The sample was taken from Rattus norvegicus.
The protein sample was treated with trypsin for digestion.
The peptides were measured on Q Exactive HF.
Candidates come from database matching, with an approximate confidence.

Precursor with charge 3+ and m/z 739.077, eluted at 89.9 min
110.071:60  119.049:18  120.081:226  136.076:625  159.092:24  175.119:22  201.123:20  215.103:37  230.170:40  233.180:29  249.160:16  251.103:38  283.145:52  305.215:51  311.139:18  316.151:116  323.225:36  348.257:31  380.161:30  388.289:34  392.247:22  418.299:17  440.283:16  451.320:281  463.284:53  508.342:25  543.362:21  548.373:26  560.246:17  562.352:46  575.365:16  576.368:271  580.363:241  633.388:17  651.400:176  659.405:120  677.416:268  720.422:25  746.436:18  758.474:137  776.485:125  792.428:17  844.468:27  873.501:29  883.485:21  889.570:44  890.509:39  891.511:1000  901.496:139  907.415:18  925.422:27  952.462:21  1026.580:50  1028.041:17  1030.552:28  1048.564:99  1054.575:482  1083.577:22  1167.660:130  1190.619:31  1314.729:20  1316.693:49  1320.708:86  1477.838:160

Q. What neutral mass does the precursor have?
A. First m/z − 1.00728, then × 3: 2214.209 Da.

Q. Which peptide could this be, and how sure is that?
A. [+304.2071]-SAITVDYIFYSAEK[+304.2071]
ID confidence: secure
Alternatives: none found

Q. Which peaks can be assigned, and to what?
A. 120.081 [immonium F], 136.076 [immonium Y], 201.123 [internal-TV], 215.103 [internal-VD], 251.103 [internal-YS], 283.145 [internal-FY-CO], 305.215 [cleaved tag], 311.139 [internal-FY], 316.151 [internal-TVD], 392.247 [b1], 451.320 [y1], 463.284 [b2], 548.373 [a3], 562.352 [y2-H2O], 576.368 [b3], 580.363 [y2], 633.388 [y3-H2O], 651.400 [y3], 659.405 [b4-H2O], 677.416 [b4], 720.422 [y4-H2O], 758.474 [b5-H2O], 776.485 [b5], 873.501 [b6-H2O], 883.485 [y5-H2O], 891.511 [b6], 901.496 [y5], 1026.580 [a7], 1030.552 [y6-H2O], 1048.564 [y6], 1054.575 [b7], 1167.660 [b8], 1314.729 [b9]

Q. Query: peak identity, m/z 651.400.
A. At m/z 651.400: y3, corresponding to the last 3 residues (AEK), charge 1+.

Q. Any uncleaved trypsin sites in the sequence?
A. None were missed.